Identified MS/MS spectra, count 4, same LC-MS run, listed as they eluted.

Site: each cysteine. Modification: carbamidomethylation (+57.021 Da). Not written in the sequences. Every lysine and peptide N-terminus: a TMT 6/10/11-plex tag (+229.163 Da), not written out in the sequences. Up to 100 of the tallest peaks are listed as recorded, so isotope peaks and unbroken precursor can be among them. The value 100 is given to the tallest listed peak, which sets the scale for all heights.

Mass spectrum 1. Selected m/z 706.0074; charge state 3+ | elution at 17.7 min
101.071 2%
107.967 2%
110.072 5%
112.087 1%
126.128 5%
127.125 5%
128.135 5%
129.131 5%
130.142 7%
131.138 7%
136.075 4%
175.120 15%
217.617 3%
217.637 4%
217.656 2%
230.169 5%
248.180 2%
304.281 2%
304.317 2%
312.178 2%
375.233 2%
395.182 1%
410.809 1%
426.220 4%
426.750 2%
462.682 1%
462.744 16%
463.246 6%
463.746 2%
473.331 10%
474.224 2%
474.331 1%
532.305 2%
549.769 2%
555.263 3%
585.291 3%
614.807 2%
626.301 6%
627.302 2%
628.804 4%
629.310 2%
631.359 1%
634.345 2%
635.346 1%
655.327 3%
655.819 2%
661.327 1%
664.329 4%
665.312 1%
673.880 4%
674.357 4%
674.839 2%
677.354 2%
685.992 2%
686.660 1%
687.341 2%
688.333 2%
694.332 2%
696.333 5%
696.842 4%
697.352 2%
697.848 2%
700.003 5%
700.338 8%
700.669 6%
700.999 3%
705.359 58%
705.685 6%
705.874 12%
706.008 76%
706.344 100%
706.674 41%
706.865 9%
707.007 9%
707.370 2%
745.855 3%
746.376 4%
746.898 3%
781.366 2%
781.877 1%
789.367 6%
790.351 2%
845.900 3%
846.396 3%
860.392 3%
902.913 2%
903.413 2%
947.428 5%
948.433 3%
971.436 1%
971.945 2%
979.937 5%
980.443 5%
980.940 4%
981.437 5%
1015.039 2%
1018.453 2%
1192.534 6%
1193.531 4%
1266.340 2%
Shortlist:
  YRPYDSSASAYAENHR [almost certain, 99%]
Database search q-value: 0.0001
Peak labels: immonium H at 110.072, immonium R-NH3 at 112.087, reporter ion at 126.128, reporter ion at 127.125, reporter ion at 128.135, reporter ion at 129.131, reporter ion at 130.142, reporter ion at 131.138, immonium Y at 136.075, y1 at 175.120, cleaved tag at 230.169, y2 at 312.178, y6(2+) at 395.182, y3 at 426.220, b5(2+) at 462.744, b5(2+)+i at 463.246, b5(2+)+2i at 463.746, y8(2+) at 474.224, b2-NH3 at 532.305, b7(2+) at 549.769, y4 at 555.263, b8(2+) at 585.291, y5 at 626.301, y5+i at 627.302, b9(2+) at 628.804, b9(2+)+i at 629.310, b10-H2O(2+) at 655.327, b10-NH3(2+) at 655.819, b10(2+) at 664.329, precursor-H2O(3+) at 700.003, precursor-NH3(3+) at 700.338, precursor-NH3(3+)+i at 700.669, precursor-NH3(3+)+2i at 700.999, precursor(3+) at 706.008, precursor(3+)+i at 706.344, precursor(3+)+2i at 706.674, precursor(3+)+3i at 707.007, b11(2+) at 745.855, b12(2+) at 781.366, y6 at 789.367, b13(2+) at 845.900, b13(2+)+i at 846.396, y7 at 860.392, b14(2+) at 902.913, b14(2+)+i at 903.413, y8 at 947.428, y8+i at 948.433, b15(2+) at 971.436, b15(2+)+i at 971.945, y9 at 1018.453, y11 at 1192.534, y11+i at 1193.531

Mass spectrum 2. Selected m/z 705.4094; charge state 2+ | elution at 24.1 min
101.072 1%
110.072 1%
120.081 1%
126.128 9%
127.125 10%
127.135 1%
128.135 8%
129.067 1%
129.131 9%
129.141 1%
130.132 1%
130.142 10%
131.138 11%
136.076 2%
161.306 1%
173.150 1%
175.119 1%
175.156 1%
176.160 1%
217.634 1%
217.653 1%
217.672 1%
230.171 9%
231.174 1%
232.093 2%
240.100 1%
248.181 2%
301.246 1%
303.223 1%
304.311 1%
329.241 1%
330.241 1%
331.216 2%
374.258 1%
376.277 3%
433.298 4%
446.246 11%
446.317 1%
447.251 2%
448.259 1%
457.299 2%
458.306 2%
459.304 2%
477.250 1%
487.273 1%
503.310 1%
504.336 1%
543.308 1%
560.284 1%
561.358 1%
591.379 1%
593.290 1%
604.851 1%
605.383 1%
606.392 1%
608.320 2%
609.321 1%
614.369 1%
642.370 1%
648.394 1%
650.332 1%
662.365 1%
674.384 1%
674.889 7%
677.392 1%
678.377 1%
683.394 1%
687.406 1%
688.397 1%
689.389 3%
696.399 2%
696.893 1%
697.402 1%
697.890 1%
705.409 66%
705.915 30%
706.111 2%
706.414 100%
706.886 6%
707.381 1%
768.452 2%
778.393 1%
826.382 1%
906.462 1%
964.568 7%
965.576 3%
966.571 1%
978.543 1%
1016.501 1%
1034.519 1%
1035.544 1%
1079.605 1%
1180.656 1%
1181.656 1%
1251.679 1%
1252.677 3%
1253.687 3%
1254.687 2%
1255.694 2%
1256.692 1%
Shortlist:
  TDPVYTQK [almost certain, 99%]
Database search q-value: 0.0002; Taxon: Rattus norvegicus
Peak labels: immonium Q at 101.072, reporter ion at 126.128, reporter ion at 127.125, reporter ion at 127.135, reporter ion at 128.135, reporter ion at 129.131, reporter ion at 129.141, reporter ion at 130.132, reporter ion at 130.142, reporter ion at 131.138, immonium Y at 136.076, cleaved tag at 230.171, cleaved tag+i at 231.174, a1 at 303.223, b1 at 331.216, y1 at 376.277, b2 at 446.246, b2+i at 447.251, y2 at 504.336, b3 at 543.308, y3 at 605.383, y3+i at 606.392, a4 at 614.369, b4 at 642.370, precursor-H2O(2+) at 696.399, precursor(2+) at 705.409, precursor(2+)+i at 705.915, y4 at 768.452, b6 at 906.462, y6 at 964.568, y6+i at 965.576, y6+2i at 966.571, b7 at 1034.519, y7 at 1079.605

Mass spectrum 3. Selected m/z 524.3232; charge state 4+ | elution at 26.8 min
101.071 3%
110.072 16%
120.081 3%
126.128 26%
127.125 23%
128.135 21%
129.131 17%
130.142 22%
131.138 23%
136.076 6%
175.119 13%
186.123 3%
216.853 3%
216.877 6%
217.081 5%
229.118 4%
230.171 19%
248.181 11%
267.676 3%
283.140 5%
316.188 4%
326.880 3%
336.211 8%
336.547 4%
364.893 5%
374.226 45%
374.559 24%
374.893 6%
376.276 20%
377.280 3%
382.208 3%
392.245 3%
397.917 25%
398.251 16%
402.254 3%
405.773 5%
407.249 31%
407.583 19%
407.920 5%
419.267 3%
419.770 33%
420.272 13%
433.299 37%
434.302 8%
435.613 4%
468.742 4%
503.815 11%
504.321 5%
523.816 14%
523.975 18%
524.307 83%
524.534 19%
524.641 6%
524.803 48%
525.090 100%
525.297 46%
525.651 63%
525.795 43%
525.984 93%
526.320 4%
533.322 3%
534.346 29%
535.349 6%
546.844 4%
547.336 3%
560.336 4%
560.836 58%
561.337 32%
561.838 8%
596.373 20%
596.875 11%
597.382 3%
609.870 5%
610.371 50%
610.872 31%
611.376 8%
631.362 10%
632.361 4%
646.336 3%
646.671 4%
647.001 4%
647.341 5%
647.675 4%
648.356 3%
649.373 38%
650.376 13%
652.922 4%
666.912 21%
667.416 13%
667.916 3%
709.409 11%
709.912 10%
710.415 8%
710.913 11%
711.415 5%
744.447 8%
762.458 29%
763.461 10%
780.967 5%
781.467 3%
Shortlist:
  NKHPANVILDTGK [almost certain, 99%]
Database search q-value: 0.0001
Peak labels: immonium H at 110.072, reporter ion at 126.128, reporter ion at 127.125, reporter ion at 128.135, reporter ion at 129.131, reporter ion at 130.142, reporter ion at 131.138, internal-DT at 217.081, internal-LD at 229.118, cleaved tag at 230.171, y3(2+) at 267.676, internal-PAN at 283.140, y4-H2O(2+) at 316.188, b5(3+) at 336.211, b5(3+)+i at 336.547, b6(3+) at 374.226, b6(3+)+i at 374.559, b6(3+)+2i at 374.893, y1 at 376.276, y1+i at 377.280, internal-PANV at 382.208, b7(3+) at 407.249, b7(3+)+i at 407.583, b7(3+)+2i at 407.920, b3(2+) at 419.770, b3(2+)+i at 420.272, y2 at 433.299, y2+i at 434.302, b5(2+) at 503.815, b5(2+)+i at 504.321, y3 at 534.346, y3+i at 535.349, b6(2+) at 560.836, b6(2+)+i at 561.337, b6(2+)+2i at 561.838, b7(2+) at 610.371, b7(2+)+i at 610.872, b7(2+)+2i at 611.376, y4-H2O at 631.362, y4-H2O+i at 632.361, y4 at 649.373, y4+i at 650.376, b8(2+) at 666.912, b8(2+)+i at 667.416, b8(2+)+2i at 667.916, y5-H2O at 744.447, y5 at 762.458, y5+i at 763.461, b10(2+) at 780.967, b10(2+)+i at 781.467

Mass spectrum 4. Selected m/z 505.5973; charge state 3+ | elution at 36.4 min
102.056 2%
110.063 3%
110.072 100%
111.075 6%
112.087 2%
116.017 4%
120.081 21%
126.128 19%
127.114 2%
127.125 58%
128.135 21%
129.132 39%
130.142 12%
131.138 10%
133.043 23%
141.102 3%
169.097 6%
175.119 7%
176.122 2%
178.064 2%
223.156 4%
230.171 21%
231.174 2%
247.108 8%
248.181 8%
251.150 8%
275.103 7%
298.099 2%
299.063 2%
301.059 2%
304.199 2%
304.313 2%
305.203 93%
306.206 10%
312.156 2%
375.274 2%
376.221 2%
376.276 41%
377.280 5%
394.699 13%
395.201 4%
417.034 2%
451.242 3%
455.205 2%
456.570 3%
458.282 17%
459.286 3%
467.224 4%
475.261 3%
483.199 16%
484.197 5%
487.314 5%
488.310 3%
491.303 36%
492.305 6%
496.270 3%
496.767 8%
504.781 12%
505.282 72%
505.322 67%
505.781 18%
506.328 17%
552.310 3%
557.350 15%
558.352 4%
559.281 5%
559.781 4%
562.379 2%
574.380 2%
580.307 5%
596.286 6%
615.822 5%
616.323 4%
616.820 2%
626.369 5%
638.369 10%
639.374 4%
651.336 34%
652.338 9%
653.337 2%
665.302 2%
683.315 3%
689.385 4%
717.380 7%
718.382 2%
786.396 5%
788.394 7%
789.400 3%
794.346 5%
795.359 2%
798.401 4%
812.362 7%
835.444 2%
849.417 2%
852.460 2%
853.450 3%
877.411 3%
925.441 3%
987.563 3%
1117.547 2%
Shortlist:
  VEVCCFDK [almost certain, 99%]
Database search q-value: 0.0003; Taxon: Rattus norvegicus
Peak labels: immonium E at 102.056, immonium F at 120.081, reporter ion at 126.128, reporter ion at 127.125, reporter ion at 128.135, reporter ion at 129.132, reporter ion at 130.142, reporter ion at 131.138, immonium C(cam) at 133.043, cleaved tag at 230.171, cleaved tag+i at 231.174, y1 at 376.276, y1+i at 377.280, b2 at 458.282, b2+i at 459.286, y2 at 491.303, y2+i at 492.305, b3 at 557.350, b3+i at 558.352, y3 at 638.369, y3+i at 639.374, a4 at 689.385, b4 at 717.380, b4+i at 718.382, y4 at 798.401, a5 at 849.417, b5 at 877.411

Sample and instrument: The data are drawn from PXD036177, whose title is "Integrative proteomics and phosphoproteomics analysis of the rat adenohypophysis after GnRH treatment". Organism(s): Rattus norvegicus. The sample: material: adenohypophysis; multiplexed conditions: negative control and GnRH (gonadorelin) treated. Digestion: trypsin. For these measurements the instrument was Q Exactive HF and fragmentation was done by HCD.